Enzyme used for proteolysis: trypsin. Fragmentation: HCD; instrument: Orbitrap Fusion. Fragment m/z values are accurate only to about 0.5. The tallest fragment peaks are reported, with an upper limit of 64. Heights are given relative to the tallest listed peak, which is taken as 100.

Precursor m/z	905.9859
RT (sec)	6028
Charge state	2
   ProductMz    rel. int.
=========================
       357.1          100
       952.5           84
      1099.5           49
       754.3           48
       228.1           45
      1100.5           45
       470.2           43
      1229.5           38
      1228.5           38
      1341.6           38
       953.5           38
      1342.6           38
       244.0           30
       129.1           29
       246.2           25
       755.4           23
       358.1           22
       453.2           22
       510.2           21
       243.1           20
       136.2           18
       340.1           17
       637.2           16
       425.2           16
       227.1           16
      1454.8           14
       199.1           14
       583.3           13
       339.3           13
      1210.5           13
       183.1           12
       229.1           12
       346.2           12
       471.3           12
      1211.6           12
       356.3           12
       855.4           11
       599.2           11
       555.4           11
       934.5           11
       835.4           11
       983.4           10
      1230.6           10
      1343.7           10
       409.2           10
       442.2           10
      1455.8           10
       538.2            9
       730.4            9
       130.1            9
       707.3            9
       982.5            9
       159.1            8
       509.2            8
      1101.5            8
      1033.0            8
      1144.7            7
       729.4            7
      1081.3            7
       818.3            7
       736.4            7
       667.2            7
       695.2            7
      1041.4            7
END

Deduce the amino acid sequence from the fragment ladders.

The neutral mass of the precursor (m/z 905.9859, 2+) is 1809.957 Da.

The y series is read from the C-terminus and starts from water plus a proton (19.018):
y2 246.2: +227.2 = a gap that could be A + R, or K/Q + V, or L/I + N
y3 409.2: +163.0 = Y
y4 510.2: +101.0 = T
y6 754.3: +244.1 = a gap that could be D + E, or F + P, or L/I + M, or M(+15.99) + P
y7 855.4: +101.1 = T
y8 952.5: +97.1 = P
y9 1099.5: +147.0 = F
y10 1228.5: +129.0 = E
y11 1341.6: +113.1 = L/I
y12 1454.8: +113.2 = L/I
The whole peptide (MH+) lies 356.2 above the last y ion, matching unidentified residues

b ions: N-terminus first, starting mass one proton (1.007):
b2 228.1: +227.1 = a gap that could be A + R, or K/Q + V, or L/I + N
b3 357.1: +129.0 = E
b4 470.2: +113.1 = L/I
b5 583.3: +113.1 = L/I

Together the steps give [gap 227.1]ELLEFPT[gap 244.1]TY[gap 227.2], with each open stretch written as its mass. Any L could be I.

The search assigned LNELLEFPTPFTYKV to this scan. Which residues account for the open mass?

The gap of 227.1 is LN, calculated 227.127.
The gap of 244.1 is PF, calculated 244.121.
The gap of 227.2 is KV, calculated 227.163.
Its calculated mass is 1809.955 Da, and the precursor gives 1809.957.

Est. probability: 99%
Ions assigned: 136.2 imm. Y | 228.1 b2 | 246.2 y2 | 340.1 b3-NH3 | 357.1 b3 | 358.1 b3 13C | 409.2 y3 | 442.2 a4 | 453.2 b4-NH3 | 470.2 b4 | 471.3 b4 13C | 510.2 y4 | 555.4 a5 | 583.3 b5 | 695.2 b6-NH3 | 736.4 y6-H2O | 754.3 y6 | 755.4 y6 13C | 855.4 y7 | 934.5 y8-H2O | 952.5 y8 | 953.5 y8 13C | 1099.5 y9 | 1210.5 y10-H2O | 1211.6 y10-H2O 13C | 1228.5 y10 | 1341.6 y11 | 1342.6 y11 13C | 1454.8 y12 | 1455.8 y12 13C